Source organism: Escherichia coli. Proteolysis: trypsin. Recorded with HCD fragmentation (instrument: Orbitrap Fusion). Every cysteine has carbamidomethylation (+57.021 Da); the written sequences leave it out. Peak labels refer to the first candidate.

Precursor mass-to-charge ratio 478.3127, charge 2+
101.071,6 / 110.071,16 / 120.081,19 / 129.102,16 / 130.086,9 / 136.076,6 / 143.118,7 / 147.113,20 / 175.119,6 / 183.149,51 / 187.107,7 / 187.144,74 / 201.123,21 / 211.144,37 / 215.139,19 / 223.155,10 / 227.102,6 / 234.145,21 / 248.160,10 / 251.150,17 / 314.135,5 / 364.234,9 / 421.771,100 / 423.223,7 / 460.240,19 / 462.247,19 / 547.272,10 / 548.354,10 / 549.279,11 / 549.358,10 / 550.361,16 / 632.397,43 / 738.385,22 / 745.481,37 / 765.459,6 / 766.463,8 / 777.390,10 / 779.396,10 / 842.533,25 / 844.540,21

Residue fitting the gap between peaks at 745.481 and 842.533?
Observed 97.052, residue mass 97.053, matched to proline (P).

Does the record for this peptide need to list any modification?
Modifications to report: none.

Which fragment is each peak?
- y8++, 421.771
- int. TL-CO, 187.144
- a2, 183.149
- y6, 632.397
- y7, 745.481
- b2, 211.144
- y8, 842.533
- y1, 147.113
- int. TL, 215.139
- y1-H2O, 129.102
- y2, 248.160
- y1-NH3, 130.086

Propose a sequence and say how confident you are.
IPLGTLLTK
Estimated confidence: confident

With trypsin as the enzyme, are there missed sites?
No, none.